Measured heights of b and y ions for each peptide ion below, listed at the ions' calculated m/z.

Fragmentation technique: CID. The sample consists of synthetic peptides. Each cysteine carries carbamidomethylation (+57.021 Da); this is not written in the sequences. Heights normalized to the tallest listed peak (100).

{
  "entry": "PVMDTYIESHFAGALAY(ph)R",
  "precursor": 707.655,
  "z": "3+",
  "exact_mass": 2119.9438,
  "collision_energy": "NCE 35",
  "peak_mz": [301.639,328.169,418.149,443.196,474.721,489.186,543.250,544.244,586.766,587.266,602.270,651.287,660.800,673.307,696.319,724.829,730.328,760.348,789.361,801.365,816.890,820.391,839.885,852.409,897.398,948.434,949.434,962.919,973.923,1012.453,1036.466,1085.493,1172.525,1173.525,1301.567],
  "height": [1,2,2,5,2,6,8,4,8,11,9,10,9,9,22,3,12,6,8,12,3,3,9,3,14,8,5,100,2,13,2,2,4,2,2],
  "ion": ["y4++","b3","y2","b4","y8++","y3","y9++","b5","y10++","b10++","y4","y11++","b11++","y5","b12++","b13++","y6","b14++","y13++","y7","b15++","b7","y14++","b16++","y15++","y8","b8","y16++","b17++","y17++","b9","y9","y10","b10","y11"]
}

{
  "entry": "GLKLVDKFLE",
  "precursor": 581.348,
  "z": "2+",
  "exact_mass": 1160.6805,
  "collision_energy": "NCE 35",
  "peak_mz": [171.113,261.145,299.208,377.745,408.213,412.292,432.247,451.279,496.295,507.821,511.360,536.308,552.837,626.387,651.335,750.403,754.482,863.487,901.551,991.582,1014.635],
  "height": [1,24,7,1,9,58,1,7,69,61,44,29,7,31,51,100,28,87,30,8,31],
  "ion": ["b2","y2","b3","b7++","y3","b4","y7++","b8++","y8++","b9++","b5","y4","y9++","b6","y5","y6","b7","y7","b8","y8","b9"]
}

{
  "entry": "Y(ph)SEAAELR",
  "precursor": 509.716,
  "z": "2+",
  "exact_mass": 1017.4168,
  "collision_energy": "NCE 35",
  "peak_mz": [175.119,288.203,331.069,388.201,417.246,460.112,488.283,531.149,559.320,602.186,688.362,731.228,775.394,844.312],
  "height": [14,48,69,6,68,20,100,33,68,39,36,26,8,23],
  "ion": ["y1","y2","b2","y7++","y3","b3","y4","b4","y5","b5","y6","b6","y7","b7"]
}

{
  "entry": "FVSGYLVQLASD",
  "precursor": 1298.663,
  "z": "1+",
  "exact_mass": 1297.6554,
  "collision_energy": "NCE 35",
  "peak_mz": [391.198,405.198,533.257,554.261,632.325,667.345,745.409,766.413,894.472,908.472,965.494,1007.556,1052.526,1078.593,1151.594,1165.625],
  "height": [1,1,8,2,3,9,5,21,19,12,11,64,16,100,3,67],
  "ion": ["b4","y4","y5","b5","y6","b6","y7","b7","b8","y8","y9","b9","y10","b10","y11","b11"]
}

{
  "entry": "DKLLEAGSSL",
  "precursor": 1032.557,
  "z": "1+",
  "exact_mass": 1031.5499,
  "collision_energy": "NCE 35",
  "peak_mz": [357.213,363.187,434.225,470.297,563.267,599.340,670.377,676.351,727.398,789.435,814.430,901.463,917.530],
  "height": [5,1,6,13,17,53,71,20,46,14,92,100,53],
  "ion": ["b3","y4","y5","b4","y6","b5","b6","y7","b7","y8","b8","b9","y9"]
}

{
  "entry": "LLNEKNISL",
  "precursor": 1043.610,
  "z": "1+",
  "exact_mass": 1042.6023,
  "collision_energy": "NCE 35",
  "peak_mz": [341.218,470.261,574.356,598.356,703.398,712.399,817.441,825.483,912.515,930.525],
  "height": [3,10,6,11,4,23,8,100,31,2],
  "ion": ["b3","b4","y5","b5","y6","b6","y7","b7","b8","y8"]
}

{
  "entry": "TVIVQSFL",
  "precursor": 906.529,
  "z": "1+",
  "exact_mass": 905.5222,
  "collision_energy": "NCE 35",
  "peak_mz": [314.207,366.202,413.276,494.261,541.334,593.329,628.366,706.413,775.435],
  "height": [12,2,16,40,21,44,54,21,100],
  "ion": ["b3","y3","b4","y4","b5","y5","b6","y6","b7"]
}

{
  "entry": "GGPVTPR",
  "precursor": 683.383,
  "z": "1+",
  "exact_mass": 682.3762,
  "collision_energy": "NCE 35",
  "peak_mz": [212.103,272.172,311.171,373.219,412.219,472.288,509.272,569.341,626.362],
  "height": [43,100,19,21,95,10,16,40,13],
  "ion": ["b3","y2","b4","y3","b5","y4","b6","y5","y6"]
}

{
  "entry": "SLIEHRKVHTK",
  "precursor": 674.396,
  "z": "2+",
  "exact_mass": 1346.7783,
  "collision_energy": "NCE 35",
  "peak_mz": [201.123,248.160,314.207,385.219,443.250,453.275,517.796,550.820,574.338,580.309,601.344,612.383,630.880,736.410,768.484,864.505,905.543,963.573,1034.585,1100.632],
  "height": [4,7,4,15,4,15,5,51,22,11,100,11,11,11,15,20,16,44,16,25],
  "ion": ["b2","y2","b3","y3","b4","y7++","y8++","b9++","y9++","b5","b10++","y5","y10++","b6","y6","b7","y7","b8","y8","b9"]
}

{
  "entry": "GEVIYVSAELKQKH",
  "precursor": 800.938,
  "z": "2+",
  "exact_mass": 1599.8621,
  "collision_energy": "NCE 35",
  "peak_mz": [284.172,286.140,399.224,412.230,520.298,540.325,562.287,601.830,653.409,658.372,659.356,661.356,707.906,723.404,748.388,772.428,782.452,819.425,853.489,940.521,948.467,1039.589,1061.551,1189.646,1202.653,1315.737,1317.705,1445.800],
  "height": [2,10,8,8,3,15,10,8,20,25,3,15,12,15,10,10,77,6,18,56,12,28,17,4,26,4,23,100],
  "ion": ["y2","b3","b4","y3","y9++","y4","b5","y10++","y5","y11++","b12++","b6","y12++","b13++","b7","y13++","y6","b8","y7","y8","b9","y9","b10","b11","y10","y11","b12","b13"]
}

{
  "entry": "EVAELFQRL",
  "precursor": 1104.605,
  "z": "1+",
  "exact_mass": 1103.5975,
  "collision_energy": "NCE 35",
  "peak_mz": [416.262,429.198,542.282,563.330,676.414,689.350,805.457,817.409,876.494,973.510,975.562],
  "height": [5,3,5,26,100,7,5,3,7,92,78],
  "ion": ["y3","b4","b5","y4","y5","b6","y6","b7","y7","b8","y8"]
}

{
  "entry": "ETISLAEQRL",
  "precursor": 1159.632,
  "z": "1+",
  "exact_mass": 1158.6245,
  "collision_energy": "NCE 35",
  "peak_mz": [344.182,416.262,431.214,544.298,545.304,615.335,616.341,729.425,744.377,816.457,872.436,929.541,1028.537,1030.589],
  "height": [1,49,3,1,2,7,7,5,2,10,1,9,100,83],
  "ion": ["b3","y3","b4","b5","y4","b6","y5","y6","b7","y7","b8","y8","b9","y9"]
}

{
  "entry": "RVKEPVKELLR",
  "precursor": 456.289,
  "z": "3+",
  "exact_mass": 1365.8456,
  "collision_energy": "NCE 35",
  "peak_mz": [175.119,305.687,329.716,355.221,384.272,401.287,419.269,427.777,513.314,530.330,596.874,658.425,709.436],
  "height": [11,67,22,22,22,33,100,89,44,67,22,56,33],
  "ion": ["y1","b5++","y5++","b6++","b3","y3","b7++","y7++","b4","y4","b10++","y5","b6"]
}

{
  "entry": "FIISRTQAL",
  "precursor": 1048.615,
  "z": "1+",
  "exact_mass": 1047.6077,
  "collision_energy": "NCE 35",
  "peak_mz": [374.244,432.245,461.276,588.346,617.377,675.378,718.425,788.462,846.483,901.547,917.520],
  "height": [5,1,5,9,39,11,15,9,21,4,100],
  "ion": ["b3","y4","b4","y5","b5","y6","b6","y7","b7","y8","b8"]
}